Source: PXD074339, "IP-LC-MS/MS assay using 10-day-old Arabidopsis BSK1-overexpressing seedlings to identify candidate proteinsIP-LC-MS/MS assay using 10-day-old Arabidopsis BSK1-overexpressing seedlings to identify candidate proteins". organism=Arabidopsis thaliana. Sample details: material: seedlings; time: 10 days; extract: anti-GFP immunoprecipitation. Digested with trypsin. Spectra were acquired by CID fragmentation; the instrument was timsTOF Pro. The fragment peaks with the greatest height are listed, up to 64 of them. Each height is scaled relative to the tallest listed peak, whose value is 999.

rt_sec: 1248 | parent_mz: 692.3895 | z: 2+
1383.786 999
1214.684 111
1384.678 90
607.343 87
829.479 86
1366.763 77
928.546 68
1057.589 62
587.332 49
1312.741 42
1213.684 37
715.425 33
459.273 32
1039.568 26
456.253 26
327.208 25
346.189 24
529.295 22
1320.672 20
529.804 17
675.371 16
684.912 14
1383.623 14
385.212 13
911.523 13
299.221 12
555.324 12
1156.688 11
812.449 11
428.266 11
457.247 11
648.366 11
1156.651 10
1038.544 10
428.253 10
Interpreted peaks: y3 = 346.189, y4 = 459.273, y5 = 587.332, y6 = 715.425, y7 = 829.479, y8 = 928.546, y9 = 1057.589, y9^2 = 529.295, y10 = 1156.651, y11 = 1213.684, y11^2 = 607.343, y12 = 1312.741, b4 = 327.208, b5 = 456.253, b6 = 555.324, y7-NH3 = 812.449, y8-NH3 = 911.523, y9-H2O = 1039.568, y12-NH3^2 = 648.366, a5 = 428.253, parent = 1383.786, int. VGVE = 385.212
Leading candidate: AVGVEVNKQIGNR (99%)
PTMs: none
Calculated mass: 1382.7630 Da
Precursor error: +1.0 ppm
Neutral mass: 1382.764 Da